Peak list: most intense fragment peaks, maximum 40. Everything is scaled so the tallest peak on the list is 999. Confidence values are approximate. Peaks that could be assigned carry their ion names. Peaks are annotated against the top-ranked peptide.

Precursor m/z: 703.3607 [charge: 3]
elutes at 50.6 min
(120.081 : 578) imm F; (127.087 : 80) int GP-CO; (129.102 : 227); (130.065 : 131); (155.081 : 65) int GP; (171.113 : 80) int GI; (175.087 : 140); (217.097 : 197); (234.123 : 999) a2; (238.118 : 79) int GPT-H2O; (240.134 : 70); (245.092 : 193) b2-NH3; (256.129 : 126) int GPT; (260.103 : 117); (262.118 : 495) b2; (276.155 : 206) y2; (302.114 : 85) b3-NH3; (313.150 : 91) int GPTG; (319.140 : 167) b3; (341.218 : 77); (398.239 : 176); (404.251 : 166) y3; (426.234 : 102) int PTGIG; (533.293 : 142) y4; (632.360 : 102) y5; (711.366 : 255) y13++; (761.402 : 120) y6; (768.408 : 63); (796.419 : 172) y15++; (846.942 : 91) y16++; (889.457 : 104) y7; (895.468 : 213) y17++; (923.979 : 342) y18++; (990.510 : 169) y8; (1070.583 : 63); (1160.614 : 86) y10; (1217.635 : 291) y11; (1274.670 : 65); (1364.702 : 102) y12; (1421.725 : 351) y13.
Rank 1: NFGPTGIGFGGLTQQ[Deamidated]VEKKE 90% / NFGPTGIGFGGLTQ[Deamidated]QVEKKE 5%
The fragments leave the site open.
Molecular formula: C94H146N24O31 | Monoisotopic mass: 2107.0586 Da | Precursor mass error: +0.8 ppm | Backbone bonds with an ion: 15 of 19 | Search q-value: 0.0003 | Measured neutral mass: 2107.060 Da | Residues the ladder does not order: N1-F2, G6-I7, G11-L12, K19-E20

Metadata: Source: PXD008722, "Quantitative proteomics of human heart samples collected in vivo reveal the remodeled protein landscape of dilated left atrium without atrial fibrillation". Species of origin: Homo sapiens. Recorded for this sample: material: right atrium biopsy; clinical group: mitral valve regurgitation; fraction: 11. Proteins were cut into peptides with trypsin. Fragment spectra were generated by HCD and measured on Q Exactive.